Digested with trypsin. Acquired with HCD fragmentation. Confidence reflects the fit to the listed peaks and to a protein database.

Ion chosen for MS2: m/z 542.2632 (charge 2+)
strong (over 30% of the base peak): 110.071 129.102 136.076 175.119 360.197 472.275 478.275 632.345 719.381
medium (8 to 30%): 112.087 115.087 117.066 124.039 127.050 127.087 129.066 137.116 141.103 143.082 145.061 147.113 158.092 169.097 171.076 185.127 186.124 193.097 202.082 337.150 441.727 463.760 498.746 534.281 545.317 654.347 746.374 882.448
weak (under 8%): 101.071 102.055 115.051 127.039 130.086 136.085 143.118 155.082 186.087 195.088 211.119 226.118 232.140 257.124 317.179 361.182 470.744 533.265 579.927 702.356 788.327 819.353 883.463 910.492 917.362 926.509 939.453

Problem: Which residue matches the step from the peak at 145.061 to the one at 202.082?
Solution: Spacing 57.021 -> glycine (G), residue mass 57.021.

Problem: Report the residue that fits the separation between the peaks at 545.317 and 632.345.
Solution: The distance between the peaks is 87.028, which fits the residue mass of serine (S), 87.032.

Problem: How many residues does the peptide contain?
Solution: It contains 11 residues.

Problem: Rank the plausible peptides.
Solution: SGGYSSGKQGR
Estimated confidence: 0.99
Competing matches: none close

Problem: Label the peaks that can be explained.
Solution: 136.076 = imm Y | 719.381 = y7 | 175.119 = y1 | 632.345 = y6 | 360.197 = y3 | 202.082 = b3 | 545.317 = y5 | 145.061 = b2 | 441.727 = y8²⁺ | 498.746 = y10²⁺ | 158.092 = y1-NH3 | 882.448 = y8 | 186.124 = int. GK | 127.050 = b2-H2O | 112.087 = imm R-NH3 | 117.066 = a2 | 232.140 = y2 | 186.087 = int. QG | 101.071 = imm Q | 939.453 = y9 | 533.265 = prec-H2O²⁺ | 702.356 = y7-NH3 | 115.051 = int. GG

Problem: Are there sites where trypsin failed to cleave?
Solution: 1, C-terminal to K8.

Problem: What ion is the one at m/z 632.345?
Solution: What appears at m/z 632.345 is y6, namely the last 6 residues (SGKQGR), charge 1+.

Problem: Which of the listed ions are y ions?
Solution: y1, y2, y3, y5, y6, y7, y8, y9 and y10.